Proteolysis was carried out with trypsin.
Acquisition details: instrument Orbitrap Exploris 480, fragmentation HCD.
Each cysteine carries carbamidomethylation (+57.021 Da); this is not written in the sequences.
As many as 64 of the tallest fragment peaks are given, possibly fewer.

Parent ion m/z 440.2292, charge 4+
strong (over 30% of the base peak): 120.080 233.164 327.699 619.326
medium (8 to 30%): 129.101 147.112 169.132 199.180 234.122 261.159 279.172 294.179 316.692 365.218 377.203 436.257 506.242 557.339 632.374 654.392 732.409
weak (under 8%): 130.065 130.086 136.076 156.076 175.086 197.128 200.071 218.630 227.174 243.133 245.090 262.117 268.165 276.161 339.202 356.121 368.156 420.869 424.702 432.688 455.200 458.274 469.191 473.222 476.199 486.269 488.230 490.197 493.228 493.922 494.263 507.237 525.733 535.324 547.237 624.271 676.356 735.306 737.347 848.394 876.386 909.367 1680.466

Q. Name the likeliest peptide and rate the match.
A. NFQEDKNHLPVAAFK
Probability: 99%

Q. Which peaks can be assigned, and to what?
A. 120.08 immonium F | 129.10 y1-H2O | 130.09 y1-NH3 | 147.11 y1 | 218.63 y4 2+ | 234.12 a2 | 245.09 b2-NH3 | 262.12 b2 | 268.17 y5 2+ | 294.18 y2 | 316.69 y6 2+ | 339.20 PVAA internal | 365.22 y3 | 436.26 y4 | 486.27 PVAAF internal | 535.32 y5 | 632.37 y6 | 676.36 y12-NH3 2+ | 876.39 b7

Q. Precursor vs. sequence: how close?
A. theoretical_mz=440.2297; error=-1.1 ppm.